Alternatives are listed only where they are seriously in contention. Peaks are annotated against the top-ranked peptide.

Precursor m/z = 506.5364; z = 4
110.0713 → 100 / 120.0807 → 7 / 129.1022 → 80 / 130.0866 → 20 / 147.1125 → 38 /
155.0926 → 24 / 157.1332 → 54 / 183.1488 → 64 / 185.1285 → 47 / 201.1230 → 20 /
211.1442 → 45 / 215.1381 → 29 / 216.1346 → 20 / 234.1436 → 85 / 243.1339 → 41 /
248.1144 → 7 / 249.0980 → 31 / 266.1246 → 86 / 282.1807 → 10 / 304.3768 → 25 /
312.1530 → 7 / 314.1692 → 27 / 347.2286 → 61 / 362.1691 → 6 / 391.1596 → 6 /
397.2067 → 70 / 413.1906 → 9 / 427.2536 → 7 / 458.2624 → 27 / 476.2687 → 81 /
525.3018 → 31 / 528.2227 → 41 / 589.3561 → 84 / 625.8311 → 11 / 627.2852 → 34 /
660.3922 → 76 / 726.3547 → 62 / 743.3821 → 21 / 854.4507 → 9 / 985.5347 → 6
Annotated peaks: y1 (147.1125) | y2 (234.1436) | y3 (347.2286) | y4 (476.2687) | y5 (589.3561) | y6 (660.3922) | b2 (266.1246) | b3 (413.1906) | b4 (528.2227) | b5 (627.2852) | b6 (726.3547) | b7 (854.4507) | b11++ (625.8311) | y1-H2O (129.1022) | y1-NH3 (130.0866) | y2-H2O (216.1346) | y4-H2O (458.2624) | b2-H2O (248.1144) | b2-NH3 (249.0980) | int(LA-CO) (157.1332) | int(PL-CO) (183.1488) | int(LA) (185.1285) | int(LS) (201.1230) | int(PL) (211.1442) | int(LE-CO) (215.1381) | int(LE) (243.1339) | int(PLA) (282.1807) | int(DVV) (314.1692) | int(FDV) (362.1691) | int(QFD) (391.1596) | int(PLAD) (397.2067) | int(IALE) (427.2536) | H immonium (110.0713) | F immonium (120.0807)
Sequence: HQFDVVKPLADIALELSK, 99%
Monoisotopic mass: 2022.1150 Da
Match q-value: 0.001
Protein match: PABC domain-containing protein (PCOR1329_LOCUS44584, A0ABN9U2D2)
Residues: 313-330
Neutral mass: 2022.116 Da

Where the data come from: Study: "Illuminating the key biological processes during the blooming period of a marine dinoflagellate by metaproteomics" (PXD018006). The biological source of the sample is Prorocentrum donghaiense. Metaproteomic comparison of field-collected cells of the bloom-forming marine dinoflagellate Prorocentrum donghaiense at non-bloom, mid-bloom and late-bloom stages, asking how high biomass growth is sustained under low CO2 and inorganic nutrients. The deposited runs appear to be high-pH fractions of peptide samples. Sample conditions: material: cells (field phytoplankton); setting: coastal sea, dinoflagellate bloom area; extract: tryptic peptides, high-pH reversed-phase fraction. The proteins were cleaved with trypsin. Fragmentation: HCD; instrument: Q Exactive HF.